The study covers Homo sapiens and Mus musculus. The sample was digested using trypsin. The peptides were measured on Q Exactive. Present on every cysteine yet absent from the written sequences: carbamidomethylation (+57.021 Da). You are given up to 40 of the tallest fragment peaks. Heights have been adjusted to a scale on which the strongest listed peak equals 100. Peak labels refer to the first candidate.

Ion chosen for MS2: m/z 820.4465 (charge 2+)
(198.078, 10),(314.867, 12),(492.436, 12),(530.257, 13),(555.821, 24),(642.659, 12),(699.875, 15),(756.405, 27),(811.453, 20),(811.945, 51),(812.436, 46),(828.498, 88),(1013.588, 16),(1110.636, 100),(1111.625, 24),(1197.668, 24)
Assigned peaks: 828.50 (y7) | 1013.59 (y9 +GQ) | 1110.64 (y10 +P) | 555.82 (y10^2) | 1197.67 (y11 +S) | 699.88 (y13^2 +SN) | 530.26 (b6)
ID: LGASNSPGQPNSVKRK
Match probability: 0.90
Runners-up: n/a
Precursor mass error: -1.0 ppm
Matched intensity: 57%
Cleavages seen: 5 of 15
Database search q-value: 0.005
Measured neutral mass: 1638.878 Da